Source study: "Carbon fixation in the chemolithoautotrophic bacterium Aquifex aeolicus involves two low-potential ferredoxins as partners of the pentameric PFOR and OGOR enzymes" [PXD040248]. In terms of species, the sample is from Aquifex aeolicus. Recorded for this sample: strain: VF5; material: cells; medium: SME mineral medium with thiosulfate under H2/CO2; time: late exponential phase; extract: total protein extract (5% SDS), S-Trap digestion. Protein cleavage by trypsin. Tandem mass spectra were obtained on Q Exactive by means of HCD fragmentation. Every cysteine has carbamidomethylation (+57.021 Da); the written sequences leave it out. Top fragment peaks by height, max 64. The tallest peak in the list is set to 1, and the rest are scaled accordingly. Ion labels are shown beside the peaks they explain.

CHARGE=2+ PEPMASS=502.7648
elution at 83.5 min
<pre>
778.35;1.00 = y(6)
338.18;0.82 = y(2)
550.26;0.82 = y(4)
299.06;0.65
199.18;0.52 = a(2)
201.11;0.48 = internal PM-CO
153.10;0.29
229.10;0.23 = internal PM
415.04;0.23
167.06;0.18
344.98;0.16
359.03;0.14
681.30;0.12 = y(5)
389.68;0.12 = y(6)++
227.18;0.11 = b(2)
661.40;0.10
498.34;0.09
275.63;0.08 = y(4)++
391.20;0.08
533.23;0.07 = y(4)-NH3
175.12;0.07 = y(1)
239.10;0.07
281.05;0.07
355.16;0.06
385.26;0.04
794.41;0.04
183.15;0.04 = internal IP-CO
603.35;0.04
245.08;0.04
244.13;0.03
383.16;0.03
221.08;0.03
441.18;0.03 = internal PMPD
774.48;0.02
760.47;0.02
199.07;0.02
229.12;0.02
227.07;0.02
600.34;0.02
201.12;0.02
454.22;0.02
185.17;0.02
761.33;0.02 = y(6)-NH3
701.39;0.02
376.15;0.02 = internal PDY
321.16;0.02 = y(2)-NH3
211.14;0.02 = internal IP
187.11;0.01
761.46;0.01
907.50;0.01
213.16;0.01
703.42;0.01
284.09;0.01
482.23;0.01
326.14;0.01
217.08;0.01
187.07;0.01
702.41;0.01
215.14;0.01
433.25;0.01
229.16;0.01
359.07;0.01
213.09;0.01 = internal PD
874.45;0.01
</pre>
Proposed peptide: IIPMPDYR, firm, 98%
Chemical formula: C46H73N11O12S; Precursor error: -1.0 ppm; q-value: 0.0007; Protein: 2-oxoglutarate:ferredoxin oxidoreductase (aq_1166, O67228); Taxon: Aquifex aeolicus